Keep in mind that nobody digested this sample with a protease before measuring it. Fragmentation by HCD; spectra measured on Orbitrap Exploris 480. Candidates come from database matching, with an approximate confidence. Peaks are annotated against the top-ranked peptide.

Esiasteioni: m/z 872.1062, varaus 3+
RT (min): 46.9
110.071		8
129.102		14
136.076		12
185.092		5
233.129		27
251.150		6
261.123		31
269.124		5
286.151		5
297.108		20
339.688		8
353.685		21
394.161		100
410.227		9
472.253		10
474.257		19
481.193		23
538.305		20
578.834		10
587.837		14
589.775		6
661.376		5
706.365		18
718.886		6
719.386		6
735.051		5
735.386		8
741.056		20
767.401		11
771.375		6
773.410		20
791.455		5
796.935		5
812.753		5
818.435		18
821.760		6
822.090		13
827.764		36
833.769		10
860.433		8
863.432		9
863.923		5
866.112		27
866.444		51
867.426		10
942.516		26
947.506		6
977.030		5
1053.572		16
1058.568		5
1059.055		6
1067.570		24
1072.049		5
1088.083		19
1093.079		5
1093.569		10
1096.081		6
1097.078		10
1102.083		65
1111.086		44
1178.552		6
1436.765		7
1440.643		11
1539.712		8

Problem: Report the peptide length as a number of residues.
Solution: It contains 21 residues.

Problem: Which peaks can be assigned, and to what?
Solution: {"297.108": "y2 +YD", "394.161": "y3 +P", "481.193": "y4 +S", "1178.552": "y9", "589.775": "y9^2", "1440.643": "y11 +FD", "1539.712": "y12 +V", "286.151": "b2 +ER", "472.253": "b4 +SV", "706.365": "b6 +PH", "353.685": "b6^2", "410.227": "b7^2 +L", "947.506": "b8 +Q", "474.257": "b8^2", "538.305": "b9^2 +K", "587.837": "b10^2 +V", "661.376": "b11^2 +F", "1436.765": "b12 +D", "718.886": "b12^2", "796.935": "b13^2 +R", "942.516": "b15^2 +YK", "1067.570": "b17^2 +SY", "1111.086": "b18^2 +S", "269.124": "b2-NH3", "1058.568": "b9-NH3", "578.834": "b10-H2O^2", "977.030": "b16-H2O^2", "1059.055": "b17-NH3^2", "1102.083": "b18-H2O^2", "866.112": "p-H2O^3", "185.092": "internal-SP", "233.129": "internal-PY-CO", "251.150": "internal-HL", "261.123": "internal-PY", "110.071": "H immonium", "136.076": "Y immonium", "719.386": "b12^2 isotope", "866.444": "p-H2O^3 isotope"}

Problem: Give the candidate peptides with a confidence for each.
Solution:
- ERSVPHLQKVFDRYKSYSPYD (confident, 99%)

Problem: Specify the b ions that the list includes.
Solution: b2, b4, b6, b7, b8, b9, b10, b11, b12, b13, b15, b17 and b18.

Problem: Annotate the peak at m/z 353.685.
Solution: The ion observed at m/z 353.685 is b6^2. It represents the first 6 residues (ERSVPH), charge 2+.

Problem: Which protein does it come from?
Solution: Annexin A2 (ANXA2, P07355, Homo sapiens), residues 219 to 239 (other genes whose proteins hold it: 1).